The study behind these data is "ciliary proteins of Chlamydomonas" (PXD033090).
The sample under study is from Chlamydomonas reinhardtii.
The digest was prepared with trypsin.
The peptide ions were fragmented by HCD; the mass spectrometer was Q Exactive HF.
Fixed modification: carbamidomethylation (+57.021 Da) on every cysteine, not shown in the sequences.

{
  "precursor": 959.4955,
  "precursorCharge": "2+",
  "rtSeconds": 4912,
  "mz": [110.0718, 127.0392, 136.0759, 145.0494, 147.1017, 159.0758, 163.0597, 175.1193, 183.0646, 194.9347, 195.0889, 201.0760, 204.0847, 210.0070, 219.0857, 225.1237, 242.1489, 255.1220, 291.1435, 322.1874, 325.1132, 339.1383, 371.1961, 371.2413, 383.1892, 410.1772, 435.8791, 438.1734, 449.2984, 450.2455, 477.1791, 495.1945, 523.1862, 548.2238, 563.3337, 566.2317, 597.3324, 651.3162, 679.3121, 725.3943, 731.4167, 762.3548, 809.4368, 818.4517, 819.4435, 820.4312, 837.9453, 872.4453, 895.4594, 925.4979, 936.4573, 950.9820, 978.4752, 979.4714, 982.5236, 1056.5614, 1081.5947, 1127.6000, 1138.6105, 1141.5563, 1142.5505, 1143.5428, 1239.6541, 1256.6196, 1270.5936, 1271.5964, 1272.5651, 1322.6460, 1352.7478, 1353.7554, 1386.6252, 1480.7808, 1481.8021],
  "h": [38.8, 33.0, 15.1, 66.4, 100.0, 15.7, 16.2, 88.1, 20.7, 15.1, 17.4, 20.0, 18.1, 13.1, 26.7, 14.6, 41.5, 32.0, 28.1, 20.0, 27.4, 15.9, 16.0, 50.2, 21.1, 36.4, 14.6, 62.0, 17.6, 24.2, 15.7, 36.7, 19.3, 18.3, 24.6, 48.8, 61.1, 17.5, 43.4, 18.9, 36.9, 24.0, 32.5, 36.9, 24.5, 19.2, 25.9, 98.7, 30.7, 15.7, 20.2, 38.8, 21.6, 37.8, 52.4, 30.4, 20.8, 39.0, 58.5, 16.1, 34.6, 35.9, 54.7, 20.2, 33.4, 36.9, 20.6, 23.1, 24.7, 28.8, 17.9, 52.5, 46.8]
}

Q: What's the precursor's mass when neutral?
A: 1916.976 Da, from (m/z − 1.00728) × 2.

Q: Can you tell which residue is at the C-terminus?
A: Arginine (R)

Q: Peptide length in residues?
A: Its length is 20 residues.

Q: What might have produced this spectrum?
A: {"AGN[Deamidated]GHGALTGVGSLQPEPVR": 0.98}

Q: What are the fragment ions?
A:
- 175.1193: y1
- 371.2413: y3
- 597.3324: y5
- 725.3943: y6
- 925.4979: y8
- 982.5236: y9
- 1081.5947: y10
- 1138.6105: y11
- 1239.6541: y12
- 1352.7478: y13
- 809.4368: y16(2+)
- 837.9453: y17(2+)
- 895.4594: y18(2+)
- 438.1734: b5
- 495.1945: b6
- 566.2317: b7
- 679.3121: b8
- 936.4573: b11
- 872.4453: b19(2+)
- 477.1791: b6-H2O
- 548.2238: b7-H2O
- 762.3548: b9-H2O
- 410.1772: a5
- 651.3162: a8
- 950.9820: precursor-NH3(2+)
- 159.0758: int(TG)
- 195.0889: int(GH)
- 242.1489: int(LQ)
- 110.0718: immonium H
- 1353.7554: y13 13C